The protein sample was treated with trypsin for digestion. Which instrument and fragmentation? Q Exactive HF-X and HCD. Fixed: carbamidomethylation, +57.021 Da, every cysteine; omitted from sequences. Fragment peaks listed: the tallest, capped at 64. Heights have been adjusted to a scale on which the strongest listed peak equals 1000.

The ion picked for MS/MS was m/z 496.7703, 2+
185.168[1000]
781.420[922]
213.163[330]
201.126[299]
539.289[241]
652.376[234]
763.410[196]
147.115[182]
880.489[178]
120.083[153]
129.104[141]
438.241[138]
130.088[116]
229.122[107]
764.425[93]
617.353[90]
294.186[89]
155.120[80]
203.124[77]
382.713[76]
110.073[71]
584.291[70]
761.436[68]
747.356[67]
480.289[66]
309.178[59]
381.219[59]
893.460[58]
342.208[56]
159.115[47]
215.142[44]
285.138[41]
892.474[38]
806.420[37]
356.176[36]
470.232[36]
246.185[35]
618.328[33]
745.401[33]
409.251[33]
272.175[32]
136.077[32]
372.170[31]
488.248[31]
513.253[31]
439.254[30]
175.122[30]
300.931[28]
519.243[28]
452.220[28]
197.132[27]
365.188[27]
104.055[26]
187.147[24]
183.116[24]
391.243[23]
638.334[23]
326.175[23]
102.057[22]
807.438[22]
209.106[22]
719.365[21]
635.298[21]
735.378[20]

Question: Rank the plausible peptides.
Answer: DLFHAYVK
Probability correct: 0.99

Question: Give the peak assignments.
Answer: 147.115 y1, 246.185 y2, 409.251 y3, 480.289 y4, 617.353 y5, 309.178 y5^2, 764.425 y6, 382.713 y6^2, 439.254 y7^2, 229.122 b2, 513.253 b4, 584.291 b5, 747.356 b6, 129.104 y1-H2O, 130.088 y1-NH3, 201.126 a2, 719.365 a6, 356.176 internal FHA, 372.170 internal HAY, 519.243 internal FHAY, 110.073 immonium H, 120.083 immonium F, 136.077 immonium Y
Looks chimeric with: LVELTGSFK, charge 2, m/z 497.29; its peaks: 213.163 b2, 294.186 y2, 342.208 b3, 381.219 y3, 438.241 y4, 539.289 y5, 652.376 y6, 781.420 y7, 880.489 y8